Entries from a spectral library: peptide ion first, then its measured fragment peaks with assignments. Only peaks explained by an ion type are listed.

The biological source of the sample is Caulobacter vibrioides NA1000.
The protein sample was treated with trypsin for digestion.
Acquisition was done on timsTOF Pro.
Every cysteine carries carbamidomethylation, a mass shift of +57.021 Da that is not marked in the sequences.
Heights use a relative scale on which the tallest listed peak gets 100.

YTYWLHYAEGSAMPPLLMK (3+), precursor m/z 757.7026
237.124 : 6 a2
247.108 : 8 b2-H2O
278.154 : 5 y2
349.721 : 7 y6++
415.240 : 5 y7++
601.376 : 16 y5
677.298 : 19 b11-H2O++
698.426 : 100 y6
752.034 : 8 parent-NH3+++
829.428 : 10 y15++
1046.026 : 6 y18-NH3++
1227.554 : 23 b9
1843.930 : 11 y16
2006.986 : 29 y17
2108.046 : 11 y18
Posterior probability: 99%

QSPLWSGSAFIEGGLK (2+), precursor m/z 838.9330
296.123 : 8 b3-NH3
408.227 : 9 b4-H2O
409.209 : 14 b4-NH3
426.235 : 6 b4
503.284 : 15 y5
594.296 : 18 b5-H2O
595.288 : 16 b5-NH3
612.314 : 24 b5
616.368 : 13 y6
699.342 : 14 b6
763.430 : 11 y7
834.474 : 7 y8
921.508 : 5 y9
978.520 : 28 y10
1065.557 : 53 y11
1251.638 : 8 y12
1461.774 : 100 y14
1548.806 : 11 y15
Posterior probability: 99%

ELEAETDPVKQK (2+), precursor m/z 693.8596
215.139 : 32 a2
330.129 : 19 EAE internal
403.263 : 40 y3
425.206 : 15 b4-H2O
563.797 : 16 y10-H2O++
572.793 : 17 y10++
599.391 : 97 y5
629.346 : 39 y11++
684.856 : 14 parent-H2O++
685.353 : 66 parent-NH3++
788.324 : 16 b7
944.504 : 18 y8
945.504 : 18 y8 isotope
1015.539 : 100 y9
Posterior probability: 99%